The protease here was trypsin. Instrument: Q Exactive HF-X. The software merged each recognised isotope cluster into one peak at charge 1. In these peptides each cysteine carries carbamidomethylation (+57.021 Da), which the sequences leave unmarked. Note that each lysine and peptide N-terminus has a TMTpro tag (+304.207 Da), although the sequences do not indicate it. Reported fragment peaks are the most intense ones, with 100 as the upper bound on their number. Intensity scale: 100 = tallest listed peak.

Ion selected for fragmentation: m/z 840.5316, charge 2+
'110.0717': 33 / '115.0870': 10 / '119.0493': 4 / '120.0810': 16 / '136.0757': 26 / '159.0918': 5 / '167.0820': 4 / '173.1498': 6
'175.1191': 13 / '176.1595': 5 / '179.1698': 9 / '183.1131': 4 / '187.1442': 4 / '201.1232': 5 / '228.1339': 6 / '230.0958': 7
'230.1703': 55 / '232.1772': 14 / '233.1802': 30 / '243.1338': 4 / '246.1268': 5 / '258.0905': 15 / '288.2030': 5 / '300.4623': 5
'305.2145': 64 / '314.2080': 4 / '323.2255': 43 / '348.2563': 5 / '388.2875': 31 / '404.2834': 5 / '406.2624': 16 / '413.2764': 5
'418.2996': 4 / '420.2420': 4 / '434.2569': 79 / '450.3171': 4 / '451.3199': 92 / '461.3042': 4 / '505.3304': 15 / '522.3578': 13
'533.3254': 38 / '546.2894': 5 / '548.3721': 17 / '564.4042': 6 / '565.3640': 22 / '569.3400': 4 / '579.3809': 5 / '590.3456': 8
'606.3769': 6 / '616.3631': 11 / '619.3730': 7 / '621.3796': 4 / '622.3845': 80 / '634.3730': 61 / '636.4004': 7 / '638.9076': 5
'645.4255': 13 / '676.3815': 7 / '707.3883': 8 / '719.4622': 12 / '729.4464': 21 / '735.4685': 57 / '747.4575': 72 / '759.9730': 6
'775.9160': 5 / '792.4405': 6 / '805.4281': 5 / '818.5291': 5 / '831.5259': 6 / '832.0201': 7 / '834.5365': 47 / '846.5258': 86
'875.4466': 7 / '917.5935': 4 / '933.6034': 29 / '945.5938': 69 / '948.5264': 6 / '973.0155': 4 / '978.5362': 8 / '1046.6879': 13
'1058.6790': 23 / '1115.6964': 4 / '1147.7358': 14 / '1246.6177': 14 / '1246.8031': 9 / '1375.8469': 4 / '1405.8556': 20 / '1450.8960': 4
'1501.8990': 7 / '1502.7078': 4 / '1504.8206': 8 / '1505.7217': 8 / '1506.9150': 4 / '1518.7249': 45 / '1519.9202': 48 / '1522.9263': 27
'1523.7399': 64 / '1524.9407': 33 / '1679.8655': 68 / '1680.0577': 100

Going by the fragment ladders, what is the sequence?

The precursor at m/z 840.5316, charge 2+, has a neutral mass of 1679.049 Da.

y ions read from the C-terminal end; the starting point is water plus a proton (19.018):
y1 451.3199: +432.3021 = K(+304.21)
y2 565.3640: +114.0441 = N
y3 622.3845: +57.0205 = G
y4 735.4685: +113.0840 = L/I
y5 834.5365: +99.0680 = V
y6 933.6034: +99.0669 = V
y7 1046.6879: +113.0845 = L/I
y8 1147.7358: +101.0479 = T
y9 1246.8031: +99.0673 = V
From the end of the y ladder to the whole peptide (MH+): 433.25 = E with the terminal +304.21

b ions, from the N-terminus, starting at a proton (1.007):
b1 434.2569: +433.2496 = E with the terminal +304.21
b2 533.3254: +99.0685 = V
b3 634.3730: +101.0476 = T
b4 747.4575: +113.0845 = L/I
b5 846.5258: +99.0683 = V
b6 945.5938: +99.0680 = V
b7 1058.6790: +113.0852 = L/I
b8 1115.6964: +57.0174 = G
Final b -> MH+ less water: 546.35 = a mass that would fit K(+304.21) + N

The match is the peptide EVTIVVLGNK. Its calculated mass is 1679.048 Da. The ladders do not distinguish L from I.

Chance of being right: 0.99
Peak assignments:
1680.0577: p
451.3199: y1
846.5258: b5
622.3845: y3
434.2569: b1
747.4575: b4
945.5938: b6
305.2145: tag ion
634.3730: b3
735.4685: y4
834.5365: y5
533.3254: b2
933.6034: y6
1058.6790: b7
565.3640: y2
729.4464: b4-H2O
406.2624: a1
505.3304: a2
1147.7358: y8
1046.6879: y7
719.4622: a4
616.3631: b3-H2O
1246.8031: y9
832.0201: p-NH3 2+
606.3769: a3
831.5259: p-H2O 2+
201.1232: int(VT)
818.5291: a5
413.2764: int(VTIV)
1115.6964: b8
183.1131: int(VT-H2O)
314.2080: int(VTI)
917.5935: a6